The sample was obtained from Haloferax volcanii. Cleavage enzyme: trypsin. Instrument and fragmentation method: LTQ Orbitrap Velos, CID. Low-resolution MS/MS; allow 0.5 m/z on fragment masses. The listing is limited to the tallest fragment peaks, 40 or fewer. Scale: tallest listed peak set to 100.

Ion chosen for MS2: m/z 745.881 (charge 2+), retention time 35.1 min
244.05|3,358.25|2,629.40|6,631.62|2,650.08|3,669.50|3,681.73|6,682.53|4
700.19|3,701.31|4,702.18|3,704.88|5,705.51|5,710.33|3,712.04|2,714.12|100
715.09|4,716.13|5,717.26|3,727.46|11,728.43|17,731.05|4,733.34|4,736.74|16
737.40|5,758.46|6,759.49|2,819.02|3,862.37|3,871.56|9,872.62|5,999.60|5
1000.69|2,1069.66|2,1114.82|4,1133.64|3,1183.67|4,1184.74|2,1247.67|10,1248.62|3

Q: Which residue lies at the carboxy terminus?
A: Lysine (K)

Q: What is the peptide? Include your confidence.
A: {"GATM(ox)DKIESALNPK": 0.99}

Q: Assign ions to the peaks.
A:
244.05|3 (unassigned),358.25|2 (y3),629.40|6 (y6),631.62|2 (unassigned),650.08|3 (unassigned),669.50|3 (unassigned),681.73|6 (unassigned),682.53|4 (unassigned)
700.19|3 (unassigned),701.31|4 (unassigned),702.18|3 (unassigned),704.88|5 (unassigned),705.51|5 (unassigned),710.33|3 (unassigned),712.04|2 (unassigned),714.12|100 (unassigned)
715.09|4 (unassigned),716.13|5 (unassigned),717.26|3 (unassigned),727.46|11 (unassigned),728.43|17 (unassigned),731.05|4 (unassigned),733.34|4 (b7),736.74|16 (prec-H2O²⁺)
737.40|5 (unassigned),758.46|6 (y7),759.49|2 (y7 isotope),819.02|3 (unassigned),862.37|3 (b8),871.56|9 (y8),872.62|5 (y8 isotope),999.60|5 (y9)
1000.69|2 (y9 isotope),1069.66|2 (unassigned),1114.82|4 (unassigned),1133.64|3 (b11),1183.67|4 (unassigned),1184.74|2 (unassigned),1247.67|10 (b12),1248.62|3 (b12 isotope)